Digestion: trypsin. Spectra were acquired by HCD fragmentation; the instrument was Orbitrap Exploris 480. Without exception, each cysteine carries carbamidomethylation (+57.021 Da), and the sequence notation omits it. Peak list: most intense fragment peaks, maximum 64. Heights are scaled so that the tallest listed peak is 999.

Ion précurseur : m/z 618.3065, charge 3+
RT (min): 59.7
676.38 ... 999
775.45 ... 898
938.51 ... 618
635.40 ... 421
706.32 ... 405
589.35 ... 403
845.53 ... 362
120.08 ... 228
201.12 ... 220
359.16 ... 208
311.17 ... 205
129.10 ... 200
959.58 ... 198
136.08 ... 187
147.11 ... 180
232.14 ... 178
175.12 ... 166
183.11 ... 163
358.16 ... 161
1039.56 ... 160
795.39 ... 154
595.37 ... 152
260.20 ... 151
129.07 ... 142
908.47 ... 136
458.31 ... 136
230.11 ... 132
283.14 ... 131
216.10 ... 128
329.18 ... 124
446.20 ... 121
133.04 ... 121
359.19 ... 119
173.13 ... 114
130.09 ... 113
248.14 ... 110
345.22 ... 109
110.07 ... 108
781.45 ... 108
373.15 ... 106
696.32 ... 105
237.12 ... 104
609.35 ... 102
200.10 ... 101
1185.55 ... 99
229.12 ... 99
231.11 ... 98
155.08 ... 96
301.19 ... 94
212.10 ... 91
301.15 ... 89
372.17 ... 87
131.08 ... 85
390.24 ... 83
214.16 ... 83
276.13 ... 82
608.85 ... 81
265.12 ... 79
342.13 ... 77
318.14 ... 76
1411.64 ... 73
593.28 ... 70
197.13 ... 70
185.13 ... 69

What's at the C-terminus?
Arginine, written R.

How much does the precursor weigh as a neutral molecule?
In daltons, 1851.898, from (m/z − 1.00728) × 3.

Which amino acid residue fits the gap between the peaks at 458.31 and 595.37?
They sit 137.06 apart, and that matches histidine (H) (residue mass 137.06).

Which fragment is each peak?
m/z 175.12: y1
m/z 232.14: y2
m/z 345.22: y3
m/z 458.31: y4
m/z 595.37: y5
m/z 781.45: y6
m/z 1185.55: y9
m/z 593.28: y9++
m/z 1411.64: y11
m/z 706.32: y11++
m/z 201.12: b2
m/z 329.18: b3
m/z 183.11: b2-H2O
m/z 311.17: b3-H2O
m/z 173.13: a2
m/z 301.19: a3
m/z 342.13: internal PED
m/z 110.07: imm H
m/z 133.04: imm C(cam)

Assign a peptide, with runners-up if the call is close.
VTQLPEDCEWHLIGR (0.99)

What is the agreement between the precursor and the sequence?
A theoretical m/z of 618.3052 puts the error at +2.1 ppm.

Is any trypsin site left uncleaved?
Missed sites: 0.

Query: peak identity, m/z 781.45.
The ion observed at m/z 781.45 is y6. It represents the last 6 residues (WHLIGR), charge 1+.